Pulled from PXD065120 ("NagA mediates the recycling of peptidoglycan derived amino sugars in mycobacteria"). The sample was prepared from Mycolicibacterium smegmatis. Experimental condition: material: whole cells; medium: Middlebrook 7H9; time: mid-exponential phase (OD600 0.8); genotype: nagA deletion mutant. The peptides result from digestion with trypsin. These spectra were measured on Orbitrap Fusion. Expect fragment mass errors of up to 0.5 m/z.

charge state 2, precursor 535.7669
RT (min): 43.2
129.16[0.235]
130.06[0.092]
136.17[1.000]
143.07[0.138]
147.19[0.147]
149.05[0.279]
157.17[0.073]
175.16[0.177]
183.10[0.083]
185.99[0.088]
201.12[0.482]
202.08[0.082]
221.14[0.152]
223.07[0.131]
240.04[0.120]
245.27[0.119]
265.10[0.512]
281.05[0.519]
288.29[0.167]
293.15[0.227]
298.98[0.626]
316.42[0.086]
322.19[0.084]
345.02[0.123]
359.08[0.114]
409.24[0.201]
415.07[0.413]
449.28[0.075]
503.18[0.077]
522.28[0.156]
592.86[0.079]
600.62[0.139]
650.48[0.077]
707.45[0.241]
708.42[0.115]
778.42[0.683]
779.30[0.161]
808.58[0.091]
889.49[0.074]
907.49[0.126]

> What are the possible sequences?
YEAGQISFR, firm, 99%

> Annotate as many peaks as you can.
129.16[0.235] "n/a"
130.06[0.092] "n/a"
136.17[1.000] "n/a"
143.07[0.138] "n/a"
147.19[0.147] "n/a"
149.05[0.279] "n/a"
157.17[0.073] "y1-18"
175.16[0.177] "y1"
183.10[0.083] "n/a"
185.99[0.088] "n/a"
201.12[0.482] "n/a"
202.08[0.082] "n/a"
221.14[0.152] "n/a"
223.07[0.131] "n/a"
240.04[0.120] "n/a"
245.27[0.119] "n/a"
265.10[0.512] "a2"
281.05[0.519] "n/a"
288.29[0.167] "n/a"
293.15[0.227] "b2"
298.98[0.626] "n/a"
316.42[0.086] "n/a"
322.19[0.084] "y2"
345.02[0.123] "n/a"
359.08[0.114] "n/a"
409.24[0.201] "y3"
415.07[0.413] "n/a"
449.28[0.075] "n/a"
503.18[0.077] "n/a"
522.28[0.156] "y4"
592.86[0.079] "n/a"
600.62[0.139] "n/a"
650.48[0.077] "y5"
707.45[0.241] "y6"
708.42[0.115] "y6+i"
778.42[0.683] "y7"
779.30[0.161] "y7+i"
808.58[0.091] "n/a"
889.49[0.074] "y8-18"
907.49[0.126] "y8"